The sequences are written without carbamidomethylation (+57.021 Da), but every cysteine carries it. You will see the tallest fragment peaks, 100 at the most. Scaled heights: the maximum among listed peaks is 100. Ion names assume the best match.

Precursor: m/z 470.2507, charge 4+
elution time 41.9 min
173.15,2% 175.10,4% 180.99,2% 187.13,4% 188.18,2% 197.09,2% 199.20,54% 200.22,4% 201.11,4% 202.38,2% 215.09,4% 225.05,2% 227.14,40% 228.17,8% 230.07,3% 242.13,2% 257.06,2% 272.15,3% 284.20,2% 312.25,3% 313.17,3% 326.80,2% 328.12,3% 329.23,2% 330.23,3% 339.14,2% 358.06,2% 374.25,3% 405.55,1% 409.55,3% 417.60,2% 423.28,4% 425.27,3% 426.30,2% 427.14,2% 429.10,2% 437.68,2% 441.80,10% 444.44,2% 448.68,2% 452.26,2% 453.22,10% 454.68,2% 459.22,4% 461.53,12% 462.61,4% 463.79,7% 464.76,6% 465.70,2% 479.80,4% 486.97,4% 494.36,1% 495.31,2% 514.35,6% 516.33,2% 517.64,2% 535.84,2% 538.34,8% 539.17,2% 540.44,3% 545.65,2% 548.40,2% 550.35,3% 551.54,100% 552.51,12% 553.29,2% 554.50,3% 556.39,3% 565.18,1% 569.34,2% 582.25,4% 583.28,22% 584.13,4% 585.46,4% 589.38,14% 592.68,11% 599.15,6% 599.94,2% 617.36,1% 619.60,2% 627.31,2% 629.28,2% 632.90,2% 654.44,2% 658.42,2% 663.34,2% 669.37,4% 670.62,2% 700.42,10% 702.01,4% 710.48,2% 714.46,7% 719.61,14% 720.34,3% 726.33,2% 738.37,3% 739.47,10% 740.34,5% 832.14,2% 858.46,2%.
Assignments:
175.10,y_1+ +R
312.25,y_2+ +H
459.22,y_3+ +F
514.35,y_7++
441.80,y_10+++ +GTH
719.61,y_11++ +N[Deamidated]
551.54,y_13+++ +TI
589.38,y_14+++ +L
227.14,b_2+ +LL
328.12,b_3+ +T
556.39,b_5+ +IN[Deamidated]
714.46,b_7+ +GT
538.34,b_5-H2O+
199.20,a_2+
583.28,y_8++ or y_14-H2O+++
539.17,b_5-H2O+ isotope
Top candidate: LLTIN[Deamidated]GTHRPEWFHR
Confidence: probable, 95%
Formula: C86H128N26O22
Calculated monoisotopic mass: 1876.9697 Da
Share of listed intensity explained: 52%
Cleavages seen: 10 of 14
Protein: Succinate dehydrogenase (sdhA, A0A9X5LTU8)
Position in protein: 503-517
Taxon: Cutibacterium granulosum

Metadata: Sampled organism(s): Cutibacterium granulosum DSM 20700. Proteolysis: trypsin. Instrument: Orbitrap Fusion Lumos, CID. Fragments were measured at unit resolution, so match them within 0.5 m/z.